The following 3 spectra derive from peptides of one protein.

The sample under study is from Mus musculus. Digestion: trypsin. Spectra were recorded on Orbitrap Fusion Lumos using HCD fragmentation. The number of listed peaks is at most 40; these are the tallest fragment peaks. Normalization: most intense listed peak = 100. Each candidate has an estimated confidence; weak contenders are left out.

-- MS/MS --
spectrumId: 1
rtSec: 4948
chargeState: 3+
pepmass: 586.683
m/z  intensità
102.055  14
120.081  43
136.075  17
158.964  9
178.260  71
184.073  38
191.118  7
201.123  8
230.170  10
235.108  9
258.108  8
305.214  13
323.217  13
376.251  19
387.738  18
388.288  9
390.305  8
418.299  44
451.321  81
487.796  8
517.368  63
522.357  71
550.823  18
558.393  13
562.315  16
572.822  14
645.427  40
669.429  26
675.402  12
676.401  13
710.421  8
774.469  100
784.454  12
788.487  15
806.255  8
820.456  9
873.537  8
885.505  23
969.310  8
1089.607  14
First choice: (tmtpro)-LVQEVTDFAK(tmtpro) (confident)
Peaks accounted for: [(451.321, "y1"), (522.357, "y2"), (669.429, "y3"), (784.454, "y4"), (885.505, "y5"), (418.299, "b1"), (517.368, "b2"), (645.427, "b3"), (774.469, "b4"), (873.537, "b5"), (1089.607, "b7"), (390.305, "a1"), (201.123, "internal VT"), (258.108, "internal QE"), (102.055, "imm(E)"), (120.081, "imm(F)"), (305.214, "cleaved tag")]

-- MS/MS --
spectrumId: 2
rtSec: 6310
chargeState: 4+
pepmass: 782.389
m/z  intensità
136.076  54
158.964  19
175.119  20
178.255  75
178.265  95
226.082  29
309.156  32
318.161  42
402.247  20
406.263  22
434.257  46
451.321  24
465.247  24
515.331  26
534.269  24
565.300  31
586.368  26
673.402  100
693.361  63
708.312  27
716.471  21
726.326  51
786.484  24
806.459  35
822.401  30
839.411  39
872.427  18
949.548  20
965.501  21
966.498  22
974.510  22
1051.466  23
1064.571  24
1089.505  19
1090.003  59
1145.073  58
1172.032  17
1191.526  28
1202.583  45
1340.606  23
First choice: (tmtpro)-C(cam)C(cam)TLPEDQRLPC(cam)VEDYLSAILNR (confident)
Peaks accounted for: [(175.119, "y1"), (402.247, "y3"), (515.331, "y4"), (586.368, "y5"), (673.402, "y6"), (786.484, "y7"), (949.548, "y8"), (1064.571, "y9"), (465.247, "b1"), (726.326, "b3"), (839.411, "b4"), (1089.505, "b15++"), (965.501, "y16-NH3++"), (708.312, "b3-H2O"), (136.076, "imm(Y)")]

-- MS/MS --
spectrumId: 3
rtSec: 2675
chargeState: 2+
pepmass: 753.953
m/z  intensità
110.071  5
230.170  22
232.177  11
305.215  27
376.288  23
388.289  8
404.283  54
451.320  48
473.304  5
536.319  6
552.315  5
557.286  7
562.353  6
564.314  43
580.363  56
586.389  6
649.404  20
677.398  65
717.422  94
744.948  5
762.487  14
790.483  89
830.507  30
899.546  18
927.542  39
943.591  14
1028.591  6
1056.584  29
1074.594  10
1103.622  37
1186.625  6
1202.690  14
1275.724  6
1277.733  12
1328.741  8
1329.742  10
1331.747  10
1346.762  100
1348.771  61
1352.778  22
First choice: (tmtpro)-VC(cam)LLHEK(tmtpro) (confident)
Peaks accounted for: [(451.320, "y1"), (580.363, "y2"), (717.422, "y3"), (830.507, "y4"), (943.591, "y5"), (1103.622, "y6"), (552.315, "y6++"), (404.283, "b1"), (564.314, "b2"), (677.398, "b3"), (790.483, "b4"), (927.542, "b5"), (1056.584, "b6"), (562.353, "y2-H2O"), (376.288, "a1"), (536.319, "a2"), (649.404, "a3"), (762.487, "a4"), (899.546, "a5"), (1028.591, "a6"), (744.948, "precursor-H2O++"), (110.071, "imm(H)"), (305.215, "cleaved tag")]

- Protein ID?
  Albumin (Alb, P07724).

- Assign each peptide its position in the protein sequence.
  LVQEVTDFAK (66-75), CCTLPEDQRLPCVEDYLSAILNR (461-483), VCLLHEK (484-490).

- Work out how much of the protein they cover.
  The sequence coverage is 40 of 608 residues, equal to 7%.